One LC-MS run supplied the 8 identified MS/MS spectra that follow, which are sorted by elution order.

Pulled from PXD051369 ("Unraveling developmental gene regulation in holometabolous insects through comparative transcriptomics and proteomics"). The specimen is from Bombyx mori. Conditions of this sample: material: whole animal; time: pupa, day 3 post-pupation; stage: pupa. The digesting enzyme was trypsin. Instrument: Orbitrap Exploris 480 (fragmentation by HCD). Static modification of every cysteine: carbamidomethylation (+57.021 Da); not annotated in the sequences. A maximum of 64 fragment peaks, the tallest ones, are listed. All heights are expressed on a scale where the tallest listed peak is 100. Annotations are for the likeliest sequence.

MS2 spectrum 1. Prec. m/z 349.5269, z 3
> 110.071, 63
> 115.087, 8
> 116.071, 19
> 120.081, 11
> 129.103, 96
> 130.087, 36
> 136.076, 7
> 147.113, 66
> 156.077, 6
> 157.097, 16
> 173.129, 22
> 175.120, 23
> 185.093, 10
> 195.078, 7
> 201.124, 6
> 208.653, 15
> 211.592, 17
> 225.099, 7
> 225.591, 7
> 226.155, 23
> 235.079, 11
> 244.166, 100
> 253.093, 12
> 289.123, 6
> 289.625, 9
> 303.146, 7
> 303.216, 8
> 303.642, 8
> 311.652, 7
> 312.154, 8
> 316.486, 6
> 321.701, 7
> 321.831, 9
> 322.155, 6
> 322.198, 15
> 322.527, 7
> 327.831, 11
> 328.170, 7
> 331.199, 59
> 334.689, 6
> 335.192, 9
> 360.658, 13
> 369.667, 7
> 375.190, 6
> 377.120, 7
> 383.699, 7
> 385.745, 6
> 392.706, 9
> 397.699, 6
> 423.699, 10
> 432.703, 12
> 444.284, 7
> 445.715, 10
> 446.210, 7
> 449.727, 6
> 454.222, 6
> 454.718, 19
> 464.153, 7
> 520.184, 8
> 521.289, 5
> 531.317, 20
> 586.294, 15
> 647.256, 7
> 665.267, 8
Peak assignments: y(1)+ +R at 175.120; y(2)+ +K at 303.216; y(3)++ +L at 208.653; y(5)++ +PE at 321.701; y(6)++ +K at 385.745
Peptide candidates:
#1 EM(+15.99)KPELKR, fairly high

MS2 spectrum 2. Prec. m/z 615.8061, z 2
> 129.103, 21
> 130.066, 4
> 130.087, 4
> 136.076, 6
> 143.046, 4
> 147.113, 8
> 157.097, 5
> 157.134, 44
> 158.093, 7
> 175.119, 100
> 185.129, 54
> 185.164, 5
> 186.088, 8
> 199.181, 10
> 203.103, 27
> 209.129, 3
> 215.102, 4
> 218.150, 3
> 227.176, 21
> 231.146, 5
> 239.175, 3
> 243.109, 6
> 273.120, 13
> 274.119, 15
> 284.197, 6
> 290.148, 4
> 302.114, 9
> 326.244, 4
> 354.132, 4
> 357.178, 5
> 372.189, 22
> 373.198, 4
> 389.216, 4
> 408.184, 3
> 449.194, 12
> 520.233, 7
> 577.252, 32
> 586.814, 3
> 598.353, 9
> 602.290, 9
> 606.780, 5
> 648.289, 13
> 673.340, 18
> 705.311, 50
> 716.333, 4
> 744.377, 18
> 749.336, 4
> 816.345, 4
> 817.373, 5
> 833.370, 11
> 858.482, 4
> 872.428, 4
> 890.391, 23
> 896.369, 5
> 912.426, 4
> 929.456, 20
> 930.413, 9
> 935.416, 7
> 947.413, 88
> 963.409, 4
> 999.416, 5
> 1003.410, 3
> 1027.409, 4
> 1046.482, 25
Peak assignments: y(1)+ +R at 175.119; y(4)+ +GGC at 449.194; y(5)+ +A at 520.233; y(6)+ +G at 577.252; y(7)+ +A at 648.289; y(8)+ +G at 705.311; y(9)+ +Q at 833.370; y(10)+ +G at 890.391; y(11)+ +G at 947.413; y(12)+ +V at 1046.482; b(2)+ +AL at 185.129; b(3)+ +V at 284.197; y(1)-NH3+ at 158.093; y(9)-NH3+ at 816.345; a(2)+ at 157.134; int(VG-CO) at 129.103; int(VG) at 157.097; int(GQ) at 186.088; int(GGQ) at 243.109
Peptide candidates:
#1 ALVGGQGAGAGGCR, high

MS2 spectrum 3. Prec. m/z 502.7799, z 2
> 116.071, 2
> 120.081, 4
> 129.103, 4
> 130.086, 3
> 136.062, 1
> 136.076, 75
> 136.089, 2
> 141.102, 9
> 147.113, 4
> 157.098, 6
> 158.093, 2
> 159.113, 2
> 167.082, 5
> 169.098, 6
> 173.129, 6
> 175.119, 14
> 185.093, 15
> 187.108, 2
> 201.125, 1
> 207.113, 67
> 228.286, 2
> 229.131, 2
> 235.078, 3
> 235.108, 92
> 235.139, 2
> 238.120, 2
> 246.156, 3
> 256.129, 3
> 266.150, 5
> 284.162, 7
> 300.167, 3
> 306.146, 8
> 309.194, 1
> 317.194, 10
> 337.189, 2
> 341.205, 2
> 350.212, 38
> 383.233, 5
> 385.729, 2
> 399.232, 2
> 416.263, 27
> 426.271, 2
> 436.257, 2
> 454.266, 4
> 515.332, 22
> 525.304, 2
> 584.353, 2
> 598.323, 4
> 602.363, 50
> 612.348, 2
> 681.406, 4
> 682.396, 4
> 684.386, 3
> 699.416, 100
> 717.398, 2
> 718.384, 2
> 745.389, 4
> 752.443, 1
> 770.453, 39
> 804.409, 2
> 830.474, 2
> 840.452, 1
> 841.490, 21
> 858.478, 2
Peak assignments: y(1)+ +R at 175.119; y(2)+ +A at 246.156; y(3)+ +A at 317.194; y(4)+ +V at 416.263; y(5)+ +V at 515.332; y(6)+ +S at 602.363; y(7)+ +P at 699.416; y(7)++ at 350.212; y(8)+ +A at 770.453; y(8)++ at 385.729; y(9)+ +A at 841.490; b(2)+ +YA at 235.108; b(3)+ +A at 306.146; y(1)-NH3+ at 158.093; y(2)-NH3+ at 229.131; y(3)-NH3+ at 300.167; y(4)-NH3+ at 399.232; y(6)-H2O+ at 584.353; y(7)-H2O+ at 681.406; y(7)-NH3+ at 682.396; y(7)-H2O++ at 341.205; y(8)-H2O+ at 752.443; a(2)+ at 207.113; int(AP-CO) at 141.102; int(PS-CO) at 157.098; int(SV-CO) at 159.113; int(PS-H2O) at 167.082; int(AP) at 169.098; int(PS) at 185.093; int(SV) at 187.108; int(APS-H2O) at 238.120; int(APS) at 256.129; int(PSV-H2O) at 266.150; int(PSV) at 284.162; int(PSVVA) at 454.266; int(PSVVAA) at 525.304; Y immonium at 136.076
Peptide candidates:
#1 YAAPSVVAAR, high

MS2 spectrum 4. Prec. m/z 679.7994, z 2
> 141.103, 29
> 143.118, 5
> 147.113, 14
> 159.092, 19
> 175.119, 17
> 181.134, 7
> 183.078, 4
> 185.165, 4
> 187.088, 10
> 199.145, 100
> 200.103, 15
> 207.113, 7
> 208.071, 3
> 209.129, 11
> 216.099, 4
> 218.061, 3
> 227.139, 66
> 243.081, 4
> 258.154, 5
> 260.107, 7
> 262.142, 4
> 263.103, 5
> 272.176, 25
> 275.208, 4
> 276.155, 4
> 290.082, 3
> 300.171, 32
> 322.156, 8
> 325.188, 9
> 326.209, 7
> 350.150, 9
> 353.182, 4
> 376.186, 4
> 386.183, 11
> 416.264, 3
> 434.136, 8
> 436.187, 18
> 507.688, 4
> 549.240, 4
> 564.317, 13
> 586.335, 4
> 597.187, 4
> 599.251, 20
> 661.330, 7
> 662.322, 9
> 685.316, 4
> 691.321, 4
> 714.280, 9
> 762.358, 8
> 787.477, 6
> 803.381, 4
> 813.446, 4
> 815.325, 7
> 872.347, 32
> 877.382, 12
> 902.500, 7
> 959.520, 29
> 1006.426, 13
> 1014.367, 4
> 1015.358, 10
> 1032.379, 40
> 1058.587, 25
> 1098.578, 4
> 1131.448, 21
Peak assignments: y(1)+ +R at 175.119; y(4)+ +AVA at 416.264; y(6)+ +CD at 691.321; y(7)+ +A at 762.358; y(8)+ +D at 877.382; y(9)+ +E at 1006.426; b(2)+ +(-17.03)-QA at 183.078; b(4)+ +AV at 353.182; a(4)+ at 325.188
Peptide candidates:
#1 (-17.03)-QAAVEDACDAVAR, fairly high

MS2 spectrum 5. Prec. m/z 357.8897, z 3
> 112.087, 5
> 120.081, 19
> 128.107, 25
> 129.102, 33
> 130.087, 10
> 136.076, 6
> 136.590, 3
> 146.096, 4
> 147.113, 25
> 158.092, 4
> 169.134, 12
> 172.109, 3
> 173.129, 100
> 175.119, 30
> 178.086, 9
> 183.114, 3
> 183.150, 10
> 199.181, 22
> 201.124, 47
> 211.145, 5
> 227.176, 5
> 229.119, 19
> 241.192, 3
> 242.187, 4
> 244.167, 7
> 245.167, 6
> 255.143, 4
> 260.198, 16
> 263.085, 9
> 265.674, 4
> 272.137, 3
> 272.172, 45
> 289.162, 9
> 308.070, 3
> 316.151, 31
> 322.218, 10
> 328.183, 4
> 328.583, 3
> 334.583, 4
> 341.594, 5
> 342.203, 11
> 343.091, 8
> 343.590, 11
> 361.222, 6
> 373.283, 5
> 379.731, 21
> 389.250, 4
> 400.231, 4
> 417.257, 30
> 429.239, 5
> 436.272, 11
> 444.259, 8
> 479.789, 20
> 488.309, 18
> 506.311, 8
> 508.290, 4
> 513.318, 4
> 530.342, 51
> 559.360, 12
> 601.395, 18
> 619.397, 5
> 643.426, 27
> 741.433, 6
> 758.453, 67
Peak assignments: y(1)+ +R at 175.119; y(2)+ +N at 289.162; y(3)+ +K at 417.257; y(4)+ +L at 530.342; y(4)++ at 265.674; y(5)+ +I at 643.426; y(5)++ at 322.218; y(6)+ +D at 758.453; y(6)++ at 379.731; y(7)++ +L at 436.272; y(8)++ +S at 479.789; b(2)+ +IS at 201.124; b(4)+ +LD at 429.239; y(1)-NH3+ at 158.092; y(2)-NH3+ at 272.137; y(3)-NH3+ at 400.231; y(4)-NH3+ at 513.318; y(6)-NH3+ at 741.433; b(2)-H2O+ at 183.114; a(2)+ at 173.129; int(IL-CO) at 199.181; int(IL) at 227.176; int(LD) at 229.119; int(LK) at 242.187; int(SLD) at 316.151; int(LDI) at 342.203; R-NH3 immonium at 112.087
Peptide candidates:
#1 ISLDILKNR, high

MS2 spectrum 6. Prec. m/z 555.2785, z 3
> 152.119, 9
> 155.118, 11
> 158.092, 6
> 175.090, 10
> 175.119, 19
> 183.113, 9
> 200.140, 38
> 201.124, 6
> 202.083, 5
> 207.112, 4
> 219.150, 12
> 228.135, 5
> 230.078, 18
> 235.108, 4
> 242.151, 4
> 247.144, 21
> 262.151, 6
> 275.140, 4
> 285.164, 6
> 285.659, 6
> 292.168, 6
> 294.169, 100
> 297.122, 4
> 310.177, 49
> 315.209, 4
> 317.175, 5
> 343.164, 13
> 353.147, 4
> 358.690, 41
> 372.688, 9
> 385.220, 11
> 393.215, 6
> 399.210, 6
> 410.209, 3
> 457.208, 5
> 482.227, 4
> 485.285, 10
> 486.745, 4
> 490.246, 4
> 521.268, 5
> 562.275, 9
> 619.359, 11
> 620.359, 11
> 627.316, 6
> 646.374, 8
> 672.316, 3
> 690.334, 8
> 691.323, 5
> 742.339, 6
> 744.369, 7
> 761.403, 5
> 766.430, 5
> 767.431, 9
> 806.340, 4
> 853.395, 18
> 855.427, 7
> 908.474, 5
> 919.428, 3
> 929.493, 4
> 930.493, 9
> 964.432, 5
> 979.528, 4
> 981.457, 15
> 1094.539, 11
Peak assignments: y(1)+ +R at 175.119; y(2)+ +S at 262.151; y(3)+ +H at 399.210; y(4)+ +Y at 562.275; y(5)+ +Q at 690.334; y(6)+ +Y at 853.395; y(7)+ +Q at 981.457; y(8)+ +L at 1094.539; b(2)+ +NI at 228.135; b(4)+ +ND at 457.208; y(1)-NH3+ at 158.092; y(5)-H2O+ at 672.316; y(7)-NH3+ at 964.432; y(7)-H2O++ at 482.227; a(2)+ at 200.140; int(IND) at 343.164
Peptide candidates:
#1 NINDILQYQYHSR, high

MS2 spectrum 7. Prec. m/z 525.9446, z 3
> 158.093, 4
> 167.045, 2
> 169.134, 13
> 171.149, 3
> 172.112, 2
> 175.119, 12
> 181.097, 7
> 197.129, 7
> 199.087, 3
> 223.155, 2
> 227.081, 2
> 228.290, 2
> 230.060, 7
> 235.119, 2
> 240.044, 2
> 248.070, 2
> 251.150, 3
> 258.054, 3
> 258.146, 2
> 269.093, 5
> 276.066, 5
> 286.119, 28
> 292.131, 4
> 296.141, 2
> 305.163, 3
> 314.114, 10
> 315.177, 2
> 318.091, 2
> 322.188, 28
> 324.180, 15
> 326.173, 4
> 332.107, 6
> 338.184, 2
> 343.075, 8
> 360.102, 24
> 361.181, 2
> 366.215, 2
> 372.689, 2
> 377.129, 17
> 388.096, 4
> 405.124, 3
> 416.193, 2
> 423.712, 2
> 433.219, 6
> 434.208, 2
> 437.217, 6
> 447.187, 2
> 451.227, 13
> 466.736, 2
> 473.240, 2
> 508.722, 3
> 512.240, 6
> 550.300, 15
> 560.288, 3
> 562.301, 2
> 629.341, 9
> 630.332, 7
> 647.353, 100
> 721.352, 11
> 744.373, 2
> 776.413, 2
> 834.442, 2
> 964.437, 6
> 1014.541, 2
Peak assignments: y(6)+ at 721.352; y(6)++ at 361.181; y(7)+ +L at 834.442; b(2)+ +YQ at 292.131; y(2)-NH3+ at 258.146
Peptide candidates:
#1 YQISIHLPGYEQK, fairly high

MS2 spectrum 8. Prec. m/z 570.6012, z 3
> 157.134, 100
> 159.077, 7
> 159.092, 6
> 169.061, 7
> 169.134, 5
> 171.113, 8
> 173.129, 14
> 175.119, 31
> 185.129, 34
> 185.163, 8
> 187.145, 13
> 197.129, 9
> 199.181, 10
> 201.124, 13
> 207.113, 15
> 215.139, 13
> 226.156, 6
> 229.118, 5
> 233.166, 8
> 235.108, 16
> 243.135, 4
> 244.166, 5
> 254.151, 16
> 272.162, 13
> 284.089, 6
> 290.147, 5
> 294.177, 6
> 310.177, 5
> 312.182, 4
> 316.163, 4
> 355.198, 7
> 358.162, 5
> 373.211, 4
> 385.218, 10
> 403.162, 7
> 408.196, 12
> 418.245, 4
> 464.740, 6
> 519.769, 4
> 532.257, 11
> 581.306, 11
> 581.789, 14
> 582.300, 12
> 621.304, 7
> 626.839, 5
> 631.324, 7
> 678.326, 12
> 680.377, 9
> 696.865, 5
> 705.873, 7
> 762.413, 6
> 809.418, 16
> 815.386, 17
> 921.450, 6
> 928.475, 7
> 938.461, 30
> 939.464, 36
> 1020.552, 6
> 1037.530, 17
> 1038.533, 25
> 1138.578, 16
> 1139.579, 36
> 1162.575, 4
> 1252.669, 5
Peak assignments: y(6)+ at 678.326; y(7)+ +H at 815.386; y(7)++ at 408.196; y(8)+ +I at 928.475; y(8)++ at 464.740; y(10)+ +SF at 1162.575; y(10)++ at 581.789; y(11)++ +V at 631.324; b(2)-H2O+ at 169.061; b(3)-H2O+ at 284.089; a(2)+ at 159.077
Peptide candidates:
#1 EGDFVSFIHNQMGTK, fairly high
Likely also present: AILGTLTVEEVYKDR, 3+, precursor 569.65. Ions: y(1)+ at 175.119; b(2)+ at 185.129; y(2)+ at 290.147; y(3)+ at 418.245; y(4)+ at 581.306; y(5)+ at 680.377; y(6)+ at 809.418; y(7)+ at 938.461; y(8)+ at 1037.530; y(9)+ at 1138.578